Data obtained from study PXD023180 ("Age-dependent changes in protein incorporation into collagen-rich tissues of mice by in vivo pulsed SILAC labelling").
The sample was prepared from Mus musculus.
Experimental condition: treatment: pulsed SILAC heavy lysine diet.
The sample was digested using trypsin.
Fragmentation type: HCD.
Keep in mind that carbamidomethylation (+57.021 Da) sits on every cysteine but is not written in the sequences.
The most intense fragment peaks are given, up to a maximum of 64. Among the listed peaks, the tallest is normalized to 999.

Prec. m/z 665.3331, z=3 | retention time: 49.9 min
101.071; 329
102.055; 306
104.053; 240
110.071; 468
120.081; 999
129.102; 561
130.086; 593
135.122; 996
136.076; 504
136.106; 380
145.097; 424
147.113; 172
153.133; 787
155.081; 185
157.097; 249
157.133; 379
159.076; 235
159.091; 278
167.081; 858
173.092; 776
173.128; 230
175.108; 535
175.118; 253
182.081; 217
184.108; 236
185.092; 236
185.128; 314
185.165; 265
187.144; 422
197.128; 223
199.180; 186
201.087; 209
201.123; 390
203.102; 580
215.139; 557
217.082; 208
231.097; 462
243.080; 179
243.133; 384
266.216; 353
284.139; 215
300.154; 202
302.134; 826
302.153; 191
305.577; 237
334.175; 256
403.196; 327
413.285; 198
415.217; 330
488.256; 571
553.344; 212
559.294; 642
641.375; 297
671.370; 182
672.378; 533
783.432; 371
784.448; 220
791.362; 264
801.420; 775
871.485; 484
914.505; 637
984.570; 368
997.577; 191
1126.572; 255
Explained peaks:
153.13  y1
266.22  y2
413.29  y3
671.37  y5
784.45  y6
871.49  y7
984.57  y8
791.36  b14++
135.12  y1-H2O
136.11  y1-NH3
243.08  b2-NH3
101.07  a1
102.06  immonium E
104.05  immonium M
120.08  immonium F
Assignment: QMDTNNDGK[+6.0201]LSLEEFIK[+6.0201]
Confidence in the match: 0.90
Modifications: a heavy SILAC label on K9 and a heavy SILAC label on K17
Formula: C72[13C]12H136N22O31S
Calculated monoisotopic mass: 1992.9865 Da
Protein match: Hippocalcin-like protein 1 (Hpcal1, P62748)
Residues: 155-171
Measured neutral mass: 1992.977 Da